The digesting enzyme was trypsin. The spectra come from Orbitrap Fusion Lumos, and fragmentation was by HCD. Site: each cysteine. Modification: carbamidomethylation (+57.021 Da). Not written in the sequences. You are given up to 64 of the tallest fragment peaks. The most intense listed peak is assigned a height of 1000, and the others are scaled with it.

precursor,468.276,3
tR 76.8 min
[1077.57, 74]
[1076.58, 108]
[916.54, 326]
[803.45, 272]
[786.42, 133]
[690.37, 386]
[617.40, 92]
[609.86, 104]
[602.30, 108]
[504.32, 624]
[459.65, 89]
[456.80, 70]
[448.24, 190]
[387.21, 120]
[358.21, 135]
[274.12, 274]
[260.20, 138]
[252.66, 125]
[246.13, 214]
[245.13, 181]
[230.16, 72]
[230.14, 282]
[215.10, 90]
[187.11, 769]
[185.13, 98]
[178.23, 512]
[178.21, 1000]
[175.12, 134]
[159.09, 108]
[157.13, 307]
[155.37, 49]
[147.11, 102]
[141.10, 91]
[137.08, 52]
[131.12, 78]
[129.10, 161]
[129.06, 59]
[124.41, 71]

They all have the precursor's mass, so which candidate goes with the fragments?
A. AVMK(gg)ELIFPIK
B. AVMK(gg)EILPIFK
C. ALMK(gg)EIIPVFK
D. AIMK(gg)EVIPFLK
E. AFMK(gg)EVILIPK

D: AIMK(gg)EVIPFLK.

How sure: 99%
Matched peaks: 504.32 y4; 157.13 a2; 129.10 y1-H2O; 260.20 y2; 358.21 IPF internal; 786.42 b6; 252.66 y4 2+; 602.30 MK(gg)EV internal; 609.86 y9 2+; 147.11 y1; 185.13 b2; 617.40 y5